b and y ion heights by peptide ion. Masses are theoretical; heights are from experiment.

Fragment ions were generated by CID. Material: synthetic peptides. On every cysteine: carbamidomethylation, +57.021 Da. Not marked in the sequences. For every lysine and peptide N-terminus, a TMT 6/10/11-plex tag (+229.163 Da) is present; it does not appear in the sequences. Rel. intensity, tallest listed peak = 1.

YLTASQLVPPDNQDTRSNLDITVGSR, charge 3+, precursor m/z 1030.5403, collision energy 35
393.2336/0.08 = b1
418.2408/0.02 = y4
506.3176/0.09 = b2
519.2885/0.04 = y5
607.3653/0.10 = b3
609.3335/0.03 = y11 2+
632.3726/0.54 = y6
659.8573/0.36 = y12 2+
678.4024/0.12 = b4
717.3708/0.03 = y13 2+
747.3995/0.06 = y7
765.4344/0.09 = b5
781.4001/0.02 = y14 2+
838.4215/1.00 = y15 2+
860.4836/0.03 = y8
893.4930/0.27 = b6
895.9350/0.09 = y16 2+
944.4614/0.06 = y17 2+
974.5266/0.05 = y9
992.9878/0.88 = y18 2+
1006.5771/0.40 = b7
1015.0312/0.02 = b16 2+
1042.5220/0.09 = y19 2+
1058.5472/0.01 = b17 2+
1061.5586/0.09 = y10
1099.0640/0.14 = y20 2+
1105.6455/0.82 = b8
1115.5687/0.02 = b18 2+
1163.0933/0.03 = y21 2+
1172.1107/0.02 = b19 2+
1202.6982/0.01 = b9
1206.6094/0.16 = y22 2+
1229.6243/0.36 = b20 2+
1242.1279/0.11 = y23 2+
1286.1663/0.01 = b21 2+
1292.6517/0.18 = y24 2+
1318.7074/0.08 = y12
1336.6901/0.03 = b22 2+
1349.1937/0.16 = y25 2+
1414.7780/0.08 = b11
1433.7343/0.01 = y13
1458.2510/0.02 = b25 2+
1675.8358/0.02 = y15
1771.9064/0.04 = b14

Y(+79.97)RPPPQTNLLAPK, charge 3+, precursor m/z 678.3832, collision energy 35
315.1541/0.02 = b2 2+
329.2285/0.01 = y4 2+
376.2757/0.29 = y1
412.2069/0.01 = b4 2+
460.7333/0.02 = b5 2+
473.1999/1.00 = b1
524.7626/0.30 = b6 2+
544.3656/0.47 = y3
557.3451/0.04 = y8 2+
575.2864/0.09 = b7 2+
605.8715/0.02 = y9 2+
629.3010/0.14 = b2
632.3079/0.39 = b8 2+
654.3979/0.10 = y10 2+
657.4497/0.51 = y4
688.8499/0.37 = b9 2+
702.9243/0.06 = y11 2+
726.3538/0.02 = b3
745.3919/0.72 = b10 2+
770.5338/0.10 = y5
780.9748/0.72 = y12 2+
823.4065/0.01 = b4
829.4369/0.09 = b12 2+
884.5767/0.09 = y6
985.6243/0.09 = y7
1048.5178/0.02 = b6
1113.6830/0.01 = y8
1149.5656/0.01 = b7
1404.8412/0.01 = y11

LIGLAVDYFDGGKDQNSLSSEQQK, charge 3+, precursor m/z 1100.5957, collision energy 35
343.2543/0.05 = b1
376.2757/0.08 = y1
381.2214/0.01 = y4 2+
456.3383/0.08 = b2
513.3598/0.05 = b3
625.3329/0.01 = y9 2+
626.4438/0.06 = b4
632.3929/0.04 = y3
697.4810/0.05 = b5
746.8757/0.01 = y11 2+
761.4355/0.02 = y4
796.5494/0.07 = b6
848.4675/0.03 = y5
904.5215/0.04 = b13 2+
911.5764/0.16 = b7
925.5046/0.03 = y12 2+
935.4995/0.05 = y6
954.0154/0.07 = y13 2+
962.0350/0.17 = b14 2+
982.5261/1.00 = y14 2+
1026.0643/0.05 = b15 2+
1040.0396/0.09 = y15 2+
1048.5836/0.05 = y7
1074.6396/0.06 = b8
1083.0858/0.09 = b16 2+
1113.5737/0.01 = y16 2+
1126.6018/0.04 = b17 2+
1135.6156/0.04 = y8
1183.1438/0.02 = b18 2+
1195.1055/0.14 = y17 2+
1221.7081/0.06 = b9
1226.6598/0.03 = b19 2+
1249.6586/0.05 = y9
1252.6189/0.06 = y18 2+
1302.1531/0.11 = y19 2+
1334.6971/0.05 = b21 2+
1336.7350/0.32 = b10
1337.6716/0.25 = y20 2+
1377.7172/0.09 = y10
1393.7565/0.03 = b11
1394.2137/0.05 = y21 2+
1398.7264/0.03 = b22 2+
1422.7245/0.11 = y22 2+
1462.7557/0.03 = b23 2+
1479.2665/0.07 = y23 2+
1492.7441/0.05 = y11
1964.0449/0.01 = y14

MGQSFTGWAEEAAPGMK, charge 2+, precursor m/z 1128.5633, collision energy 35
361.2107/0.01 = b1
376.2757/0.09 = y1
507.3162/0.05 = y2
546.2907/0.07 = b3
564.3377/0.04 = y3
633.3228/0.07 = b4
661.3904/1.00 = y4
732.4276/0.19 = y5
780.3912/0.10 = b5
803.4647/0.13 = y6
881.4388/0.09 = b6
919.9509/0.01 = y15 2+
932.5073/0.09 = y7
938.4603/0.11 = b7
1061.5498/0.09 = y8
1132.5870/0.02 = y9
1195.5768/0.13 = b9
1318.6663/0.04 = y10
1324.6194/0.12 = b10
1375.6877/0.08 = y11
1453.6620/0.16 = b11
1476.7355/0.07 = y12
1524.6991/0.25 = b12
1595.7362/0.49 = b13
1623.8038/0.01 = y13
1710.8358/0.03 = y14
1880.8508/0.03 = b16
1895.9159/0.02 = y16

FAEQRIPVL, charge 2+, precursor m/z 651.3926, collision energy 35
231.1703/0.03 = y2
328.2231/0.12 = y3
377.2386/0.19 = b1
431.2426/0.62 = b5 2+
441.3072/0.04 = y4
448.2757/0.19 = b2
463.2769/0.01 = y8 2+
487.7847/0.15 = b6 2+
536.3110/0.22 = b7 2+
577.3184/1.00 = b3
585.8453/0.70 = b8 2+
597.4083/0.06 = y5
705.3769/0.10 = b4
725.4669/0.75 = y6
854.5094/0.09 = y7
861.4780/0.09 = b5
925.5466/0.26 = y8
974.5621/0.10 = b6